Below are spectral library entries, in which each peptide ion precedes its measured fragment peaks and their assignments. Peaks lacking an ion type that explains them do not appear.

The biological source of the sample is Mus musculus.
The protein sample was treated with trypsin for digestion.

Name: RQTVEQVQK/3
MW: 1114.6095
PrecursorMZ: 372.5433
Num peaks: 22
101.071 27 imm Q
102.055 28 imm E
112.087 11 imm R-NH3
129.102 62 y1-H2O
130.086 22 y1-NH3
147.113 37 y1
184.606 21 b3-H2O²⁺
257.161 23 y2-H2O
258.142 37 y2-NH3
275.171 24 y2
285.167 51 b2
339.164 15 int(VEQ-H2O)
357.175 8 int(VEQ)
358.220 26 a3
368.204 35 b3-H2O
374.239 24 y3
386.214 100 b3
485.280 52 b4
502.297 17 y4
613.333 25 y5-H2O
614.324 27 b5
631.338 39 y5
Estimated probability: 0.99

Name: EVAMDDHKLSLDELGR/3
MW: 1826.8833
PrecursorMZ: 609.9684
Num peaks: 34
102.056 12 a1
104.053 11 imm M
110.072 23 imm H
175.118 12 y1
201.123 100 a2
211.108 12 b2-H2O
229.118 17 b2
232.140 8 y2
253.093 6 int(DH)
266.160 9 int(HK)
282.145 14 b3-H2O
300.155 6 b3
345.224 13 y3
368.119 6 int(DDH)
381.188 5 int(DHK)
474.267 31 y4
496.215 11 int(DDHK)
515.799 8 y9²⁺
533.933 6 y14³⁺
534.265 10 y14³⁺ isotope
584.328 33 y10²⁺
589.293 30 y5
603.961 5 p-H2O³⁺
641.841 10 y11²⁺
690.347 9 y12-H2O²⁺
699.357 25 y12²⁺
702.378 17 y6
764.875 21 y13²⁺
789.409 49 y7
791.390 8 y14-H2O²⁺
791.889 9 y14-H2O²⁺ isotope
800.391 52 y14²⁺
902.493 62 y8
1030.586 23 y9
Estimated probability: 0.99

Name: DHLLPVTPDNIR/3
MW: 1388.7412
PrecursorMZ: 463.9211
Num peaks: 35
110.072 11 imm H
158.092 3 y1-NH3
169.134 3 int(PV-CO)
175.119 17 y1
183.149 9 int(LP-CO)
185.092 3 int(PD-CO)
197.128 3 int(PV)
201.123 4 int(VT)
211.144 3 int(LP)
213.087 8 int(PD)
225.098 3 a2
251.149 3 int(HL)
253.093 30 b2
288.202 4 y2
288.659 5 b5²⁺
298.177 3 int(PVT)
307.666 44 y5²⁺
327.130 7 int(PDN)
348.165 4 b3-H2O
358.189 4 y6²⁺
366.177 63 b3
385.220 3 y3-NH3
402.246 28 y3
447.245 4 y8-H2O²⁺
451.267 5 a4
461.251 5 b4-H2O
479.261 63 b4
517.272 28 y4
569.338 3 y10²⁺
576.315 15 b5
597.299 5 y5-NH3
614.325 100 y5
647.388 4 a6
675.383 18 b6
715.373 14 y6
Estimated probability: 0.99

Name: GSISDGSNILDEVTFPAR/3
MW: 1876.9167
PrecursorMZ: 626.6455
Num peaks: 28
102.055 13 imm E
120.081 55 imm F
141.102 9 int(PA-CO)
169.097 8 int(PA)
173.128 7 int(SI-CO)
174.087 7 int(SN-CO)
175.119 38 y1
183.112 6 int(SI-H2O)
200.139 6 int(NI-CO)
201.123 15 int(SI)
202.082 10 int(SN)
228.133 6 int(NI)
229.117 11 int(LD)
240.134 19 b3-H2O
245.077 12 int(DE)
326.181 16 y3-NH3
343.208 37 y3
372.186 6 int(GSNI)
490.277 36 y4
591.325 100 y5
690.394 27 y6
700.290 5 b8-H2O
718.300 6 b8
813.376 7 b9-H2O
819.434 24 y7
831.381 10 b9
934.463 51 y8
1047.544 25 y9
Estimated probability: 0.99

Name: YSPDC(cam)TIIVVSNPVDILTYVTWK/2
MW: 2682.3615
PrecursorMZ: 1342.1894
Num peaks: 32
129.102 15 y1-H2O
213.086 28 int(PD)
312.153 15 int(PVD)
333.191 27 y2
373.117 81 int(PDC(cam))
434.240 60 y3
474.164 54 int(PDC(cam)T)
533.308 49 y4
538.323 16 int(PVDIL)
587.245 77 int(PDC(cam)TI)
696.370 47 y5
700.332 63 int(PDC(cam)TII)
706.249 22 b6-H2O
724.258 24 b6
797.416 63 y6
819.331 45 b7-H2O
837.337 49 b7
910.500 41 y7
932.416 20 b8-H2O
950.424 43 b8
1023.578 25 y8
1031.477 18 b9-H2O
1049.494 26 b9
1138.602 20 y9
1148.558 15 b10
1334.734 100 y11
1448.775 30 y12
1535.814 84 y13
1634.878 75 y14
1733.943 44 y15
1734.954 57 y15 isotope
1847.027 27 y16
Estimated probability: 0.99

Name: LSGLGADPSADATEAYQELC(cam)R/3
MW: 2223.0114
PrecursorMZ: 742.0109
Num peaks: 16
102.055 32 imm E
133.043 21 imm C(cam)
136.076 100 imm Y
175.119 81 y1
201.123 21 b2
240.134 25 b3-H2O
258.144 28 b3
335.150 26 y2
448.234 32 y3
577.277 48 y4
614.320 22 b7
705.335 57 y5
868.398 75 y6
939.440 71 y7
1068.473 34 y8
1169.537 19 y9
Estimated probability: 0.99